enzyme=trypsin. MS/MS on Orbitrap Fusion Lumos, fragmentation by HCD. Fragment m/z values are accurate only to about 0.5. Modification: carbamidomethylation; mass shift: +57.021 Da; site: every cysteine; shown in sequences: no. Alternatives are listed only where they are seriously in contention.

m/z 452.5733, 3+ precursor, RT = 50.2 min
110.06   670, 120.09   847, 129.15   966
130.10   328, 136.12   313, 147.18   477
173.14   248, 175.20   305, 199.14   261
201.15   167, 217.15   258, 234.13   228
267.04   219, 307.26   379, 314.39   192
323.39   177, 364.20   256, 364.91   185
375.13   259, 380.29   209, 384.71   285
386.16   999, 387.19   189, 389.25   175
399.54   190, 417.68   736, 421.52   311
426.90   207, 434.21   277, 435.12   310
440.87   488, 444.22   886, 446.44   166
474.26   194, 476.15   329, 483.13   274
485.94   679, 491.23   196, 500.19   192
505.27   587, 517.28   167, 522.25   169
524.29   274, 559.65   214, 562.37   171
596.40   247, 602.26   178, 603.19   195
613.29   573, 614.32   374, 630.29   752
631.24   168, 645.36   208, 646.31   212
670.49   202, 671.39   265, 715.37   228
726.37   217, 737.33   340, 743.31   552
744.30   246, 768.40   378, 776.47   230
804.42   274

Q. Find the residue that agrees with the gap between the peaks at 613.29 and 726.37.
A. Delta = 113.08; match: leucine or isoleucine (L/I) (residue mass 113.08).

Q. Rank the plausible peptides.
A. {"NRDPFIHEISK": 0.99}

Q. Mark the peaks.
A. 110.06: imm H, 120.09: imm F, 136.12: b2++, 147.18: y1, 234.13: y2, 307.26: y5++, 386.16: b3, 387.19: b3 isotope, 440.87: b7++, 476.15: y4, 483.13: b4, 485.94: y8++, 505.27: b8++, 613.29: y5, 630.29: b5, 631.24: b5 isotope, 726.37: y6, 743.31: b6, 744.30: b6 isotope